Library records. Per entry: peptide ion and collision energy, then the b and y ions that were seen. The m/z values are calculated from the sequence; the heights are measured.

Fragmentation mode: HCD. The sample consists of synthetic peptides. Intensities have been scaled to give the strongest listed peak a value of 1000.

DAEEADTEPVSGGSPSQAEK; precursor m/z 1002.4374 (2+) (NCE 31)
<peaks>
147.113 Th, 29 = y(1)
187.071 Th, 135 = b(2)
276.155 Th, 29 = y(2)
316.114 Th, 211 = b(3)
347.193 Th, 68 = y(3)
445.157 Th, 210 = b(4)
475.251 Th, 29 = y(4)
516.194 Th, 128 = b(5)
562.283 Th, 23 = y(5)
572.286 Th, 42 = y(12)(2+)
631.221 Th, 70 = b(6)
659.336 Th, 325 = y(6)
732.268 Th, 124 = b(7)
746.368 Th, 49 = y(7)
780.363 Th, 7 = y(16)(2+)
803.389 Th, 72 = y(8)
860.411 Th, 183 = y(9)
947.443 Th, 341 = y(10)
1046.511 Th, 50 = y(11)
1057.432 Th, 10 = b(10)
1143.564 Th, 1000 = y(12)
1272.607 Th, 118 = y(13)
1373.654 Th, 87 = y(14)
1488.681 Th, 87 = y(15)
1559.718 Th, 46 = y(16)
</peaks>

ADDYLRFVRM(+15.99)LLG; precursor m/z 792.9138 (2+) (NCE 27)
<peaks>
189.123 Th, 40 = y(2)
465.162 Th, 32 = b(4)
568.796 Th, 63 = b(9)(2+)
605.344 Th, 39 = y(5)
642.368 Th, 591 = y(10)(2+)
698.856 Th, 46 = b(11)(2+)
699.882 Th, 1000 = y(11)(2+)
734.347 Th, 40 = b(6)
755.398 Th, 119 = b(12)(2+)
851.481 Th, 34 = y(7)
980.484 Th, 33 = b(8)
</peaks>

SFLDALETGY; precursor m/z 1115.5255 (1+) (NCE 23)
<peaks>
182.081 Th, 7 = y(1)
235.108 Th, 20 = b(2)
239.103 Th, 12 = y(2)
340.150 Th, 76 = y(3)
348.192 Th, 22 = b(3)
463.219 Th, 98 = b(4)
469.193 Th, 71 = y(4)
534.256 Th, 400 = b(5)
582.277 Th, 201 = y(5)
647.340 Th, 737 = b(6)
653.314 Th, 86 = y(6)
768.341 Th, 81 = y(7)
776.383 Th, 1000 = b(7)
877.430 Th, 850 = b(8)
881.425 Th, 109 = y(8)
934.452 Th, 404 = b(9)
</peaks>

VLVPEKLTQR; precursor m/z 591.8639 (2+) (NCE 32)
<peaks>
175.119 Th, 29 = y(1)
213.160 Th, 707 = b(2)
303.178 Th, 7 = y(2)
312.228 Th, 52 = b(3)
323.206 Th, 17 = y(5)(2+)
387.727 Th, 14 = y(6)(2+)
404.225 Th, 34 = y(3)
436.253 Th, 868 = y(7)(2+)
485.788 Th, 244 = y(8)(2+)
517.309 Th, 76 = y(4)
542.330 Th, 19 = y(9)(2+)
645.404 Th, 131 = y(5)
774.447 Th, 75 = y(6)
871.500 Th, 1000 = y(7)
970.568 Th, 119 = y(8)
1083.652 Th, 9 = y(9)
</peaks>

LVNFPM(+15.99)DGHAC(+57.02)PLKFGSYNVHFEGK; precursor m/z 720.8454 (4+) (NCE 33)
<peaks>
147.113 Th, 439 = y(1)
204.134 Th, 399 = y(2)
213.160 Th, 1000 = b(2)
327.203 Th, 632 = b(3)
333.177 Th, 288 = y(3)
480.245 Th, 479 = y(4)
617.304 Th, 689 = y(5)
706.852 Th, 250 = y(12)(2+)
716.373 Th, 166 = y(6)
803.037 Th, 583 = y(21)(3+)
811.920 Th, 199 = y(14)(2+)
852.060 Th, 137 = y(22)(3+)
993.479 Th, 255 = y(8)
1024.494 Th, 356 = y(18)(2+)
1027.467 Th, 165 = b(9)
1080.511 Th, 184 = y(9)
1082.007 Th, 175 = y(19)(2+)
1137.532 Th, 624 = y(10)
1204.052 Th, 296 = y(21)(2+)
1284.601 Th, 567 = y(11)
1622.833 Th, 147 = y(14)
</peaks>

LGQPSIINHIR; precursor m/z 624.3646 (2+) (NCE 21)
<peaks>
171.113 Th, 35 = b(2)
175.119 Th, 85 = y(1)
288.203 Th, 36 = y(2)
299.171 Th, 403 = b(3)
475.283 Th, 755 = y(8)(2+)
539.305 Th, 145 = y(4)
539.312 Th, 145 = y(9)(2+)
567.823 Th, 159 = y(10)(2+)
596.340 Th, 33 = b(6)
652.389 Th, 123 = y(5)
852.505 Th, 73 = y(7)
949.558 Th, 1000 = y(8)
1073.610 Th, 26 = b(10)
</peaks>

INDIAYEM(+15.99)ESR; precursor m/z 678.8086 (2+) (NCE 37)
<peaks>
175.119 Th, 91 = y(1)
228.134 Th, 286 = b(2)
262.151 Th, 275 = y(2)
343.161 Th, 1000 = b(3)
391.194 Th, 57 = y(3)
456.245 Th, 10 = b(4)
538.229 Th, 88 = y(4)
667.272 Th, 128 = y(5)
830.335 Th, 271 = y(6)
901.372 Th, 495 = y(7)
1014.456 Th, 113 = y(8)
1129.483 Th, 112 = y(9)
1243.526 Th, 53 = y(10)
</peaks>